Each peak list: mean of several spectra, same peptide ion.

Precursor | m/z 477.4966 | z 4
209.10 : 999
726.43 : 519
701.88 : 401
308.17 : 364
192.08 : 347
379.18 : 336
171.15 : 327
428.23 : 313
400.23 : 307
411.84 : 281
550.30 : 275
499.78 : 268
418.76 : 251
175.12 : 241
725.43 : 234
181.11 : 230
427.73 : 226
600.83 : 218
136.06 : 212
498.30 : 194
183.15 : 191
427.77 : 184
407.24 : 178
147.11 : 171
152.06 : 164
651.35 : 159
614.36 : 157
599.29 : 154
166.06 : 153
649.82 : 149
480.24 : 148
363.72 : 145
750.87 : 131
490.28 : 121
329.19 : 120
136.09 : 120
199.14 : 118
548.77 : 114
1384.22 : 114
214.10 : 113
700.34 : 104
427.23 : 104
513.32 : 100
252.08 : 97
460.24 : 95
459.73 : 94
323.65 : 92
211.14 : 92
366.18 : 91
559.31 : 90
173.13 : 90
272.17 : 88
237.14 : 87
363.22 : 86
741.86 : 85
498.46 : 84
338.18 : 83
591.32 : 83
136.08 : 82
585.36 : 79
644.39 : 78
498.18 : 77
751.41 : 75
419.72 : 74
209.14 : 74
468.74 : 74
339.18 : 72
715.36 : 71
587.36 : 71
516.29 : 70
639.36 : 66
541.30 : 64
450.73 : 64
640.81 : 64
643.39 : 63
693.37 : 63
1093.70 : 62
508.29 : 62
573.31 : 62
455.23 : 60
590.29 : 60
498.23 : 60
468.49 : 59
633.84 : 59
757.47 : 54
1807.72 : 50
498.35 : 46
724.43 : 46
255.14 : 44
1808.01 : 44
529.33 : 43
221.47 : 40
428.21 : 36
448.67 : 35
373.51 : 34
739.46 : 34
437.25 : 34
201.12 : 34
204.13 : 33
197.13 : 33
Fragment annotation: [(209.10, "b2"), (308.17, "int. AHV"), (400.23, "y4"), (175.12, "y1"), (725.43, "y7-NH3"), (181.11, "a2"), (407.24, "int. AHVV"), (614.36, "y6"), (480.24, "y8++"), (329.19, "y3"), (513.32, "y5"), (272.17, "y2"), (363.22, "y7-NH3++"), (455.23, "y12+++"), (255.14, "y2-NH3"), (437.25, "int. HVVT")]
Likeliest peptide: HAHVVTTTTH[+79.9663]KTLAGPR
P(correct): 98%
Explained intensity: 25%; Cleavages seen: 9 of 16; Organism: Escherichia coli

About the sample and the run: The sample originates from Escherichia coli. Tandem mass spectra were obtained by HCD.